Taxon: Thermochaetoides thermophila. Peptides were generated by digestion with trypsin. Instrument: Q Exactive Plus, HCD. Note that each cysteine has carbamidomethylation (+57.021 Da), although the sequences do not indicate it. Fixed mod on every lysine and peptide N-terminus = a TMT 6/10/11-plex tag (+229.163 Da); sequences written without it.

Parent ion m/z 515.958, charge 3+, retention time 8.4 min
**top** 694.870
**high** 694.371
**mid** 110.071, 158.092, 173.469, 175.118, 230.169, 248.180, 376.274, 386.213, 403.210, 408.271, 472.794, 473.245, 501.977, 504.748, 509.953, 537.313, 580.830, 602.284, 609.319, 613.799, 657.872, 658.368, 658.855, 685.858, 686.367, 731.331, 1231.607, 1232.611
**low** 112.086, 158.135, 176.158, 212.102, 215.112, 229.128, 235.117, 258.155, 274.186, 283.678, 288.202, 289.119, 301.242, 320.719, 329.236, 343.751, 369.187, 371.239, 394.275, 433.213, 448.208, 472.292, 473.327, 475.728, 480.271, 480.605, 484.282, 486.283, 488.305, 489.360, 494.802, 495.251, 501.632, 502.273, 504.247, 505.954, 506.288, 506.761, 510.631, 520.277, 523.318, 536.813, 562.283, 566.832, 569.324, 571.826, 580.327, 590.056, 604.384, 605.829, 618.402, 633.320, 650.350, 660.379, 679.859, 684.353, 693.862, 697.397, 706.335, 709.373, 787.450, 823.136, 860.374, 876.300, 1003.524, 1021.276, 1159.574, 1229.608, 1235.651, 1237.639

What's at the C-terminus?
R = arginine.

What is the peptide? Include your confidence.
VKEEESPGGR
How sure: 99%
Other contenders: nothing close

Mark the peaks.
175.118  y1
386.213  y4
473.245  y5
602.284  y6
731.331  y7
860.374  y8
609.319  y9++
329.236  b1
343.751  b2++
408.271  b3++
472.794  b4++
537.313  b5++
580.830  b6++
657.872  b8++
158.092  y1-NH3
215.112  y2-NH3
369.187  y4-NH3
571.826  b6-H2O++
301.242  a1
509.953  prec-H2O+++
212.102  PGG internal
112.086  imm(R-NH3)
230.169  cleaved tag
658.368  b8++ iso1

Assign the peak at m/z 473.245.
At m/z 473.245 the ion is y5, which denotes the last 5 residues (SPGGR), charge 1+.

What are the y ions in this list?
y1, y4, y5, y6, y7, y8 and y9.

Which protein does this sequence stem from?
RNA polymerase II assembly factor Rtp1 C-terminal domain-containing protein (CTHT_0002900, G0RZG7, Chaetomium thermophilum), residues 815 to 824.

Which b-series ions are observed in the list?
b1, b2, b3, b4, b5, b6 and b8.